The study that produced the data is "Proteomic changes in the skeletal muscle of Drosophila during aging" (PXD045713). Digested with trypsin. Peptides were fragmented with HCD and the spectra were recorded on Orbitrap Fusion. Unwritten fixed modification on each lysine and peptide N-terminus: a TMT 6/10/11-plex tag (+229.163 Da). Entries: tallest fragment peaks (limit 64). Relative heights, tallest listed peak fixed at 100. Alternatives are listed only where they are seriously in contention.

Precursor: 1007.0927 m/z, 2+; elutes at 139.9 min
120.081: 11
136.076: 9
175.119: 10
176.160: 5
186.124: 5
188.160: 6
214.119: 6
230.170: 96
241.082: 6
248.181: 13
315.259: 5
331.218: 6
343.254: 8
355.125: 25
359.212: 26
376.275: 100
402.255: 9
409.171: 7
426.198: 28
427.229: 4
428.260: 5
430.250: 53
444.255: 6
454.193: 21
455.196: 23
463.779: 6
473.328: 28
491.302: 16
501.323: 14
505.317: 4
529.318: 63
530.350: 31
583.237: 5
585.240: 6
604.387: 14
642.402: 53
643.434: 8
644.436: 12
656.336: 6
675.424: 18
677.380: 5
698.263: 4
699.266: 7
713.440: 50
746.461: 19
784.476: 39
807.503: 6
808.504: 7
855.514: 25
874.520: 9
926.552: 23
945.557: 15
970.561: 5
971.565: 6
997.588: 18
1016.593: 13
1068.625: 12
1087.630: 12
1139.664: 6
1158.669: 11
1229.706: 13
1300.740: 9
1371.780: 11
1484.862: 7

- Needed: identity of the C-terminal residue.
  K, lysine.

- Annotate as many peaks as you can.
  - 376.275: y1
- 491.302: y2
- 604.387: y3
- 675.424: y4
- 746.461: y5
- 874.520: y6
- 945.557: y7
- 1016.593: y8
- 1087.630: y9
- 1158.669: y10
- 1229.706: y11
- 1300.740: y12
- 1371.780: y13
- 1484.862: y14
- 359.212: b1
- 430.250: b2
- 529.318: b3
- 642.402: b4
- 713.440: b5
- 784.476: b6
- 855.514: b7
- 926.552: b8
- 997.588: b9
- 1068.625: b10
- 1139.664: b11
- 331.218: a1
- 402.255: a2
- 501.323: a3
- 214.119: AAA internal
- 230.170: whole tag

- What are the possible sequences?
  EAVLAAAAAAAQAALDK
Confidence: 99%

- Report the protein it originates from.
  Putative ATP-dependent RNA helicase DHX57 (Dmel\CG1582, Q9VZ55), residues 227 to 243.